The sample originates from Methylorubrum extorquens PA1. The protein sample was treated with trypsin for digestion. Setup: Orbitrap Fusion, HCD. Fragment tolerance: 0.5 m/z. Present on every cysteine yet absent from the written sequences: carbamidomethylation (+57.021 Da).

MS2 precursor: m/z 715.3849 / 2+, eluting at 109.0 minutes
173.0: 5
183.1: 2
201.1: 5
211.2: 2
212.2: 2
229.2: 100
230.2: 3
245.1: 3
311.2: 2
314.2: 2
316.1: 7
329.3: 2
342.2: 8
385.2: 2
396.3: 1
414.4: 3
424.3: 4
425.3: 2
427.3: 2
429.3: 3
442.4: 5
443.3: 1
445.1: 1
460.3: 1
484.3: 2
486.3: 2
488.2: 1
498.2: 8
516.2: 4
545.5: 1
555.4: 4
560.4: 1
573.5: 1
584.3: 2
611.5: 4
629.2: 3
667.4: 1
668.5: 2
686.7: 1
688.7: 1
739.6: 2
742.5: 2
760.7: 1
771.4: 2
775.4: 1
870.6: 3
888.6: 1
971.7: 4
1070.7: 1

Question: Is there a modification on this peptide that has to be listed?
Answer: Modifications to report: none.

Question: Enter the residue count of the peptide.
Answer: Its length is 14 residues.

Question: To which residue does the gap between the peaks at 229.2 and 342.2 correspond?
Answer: For a gap of 113.0, the match is leucine or isoleucine (L/I), with residue mass 113.1.

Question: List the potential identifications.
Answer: SIDEALMGATVLPL [99%]

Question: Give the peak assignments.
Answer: 173.0 [a2]; 201.1 [b2]; 229.2 [y2]; 316.1 [b3]; 342.2 [y3]; 424.3 [y4-NH3]; 425.3 [y4-NH3 isotope]; 427.3 [b4-H2O]; 498.2 [b5-H2O]; 516.2 [b5]; 629.2 [b6]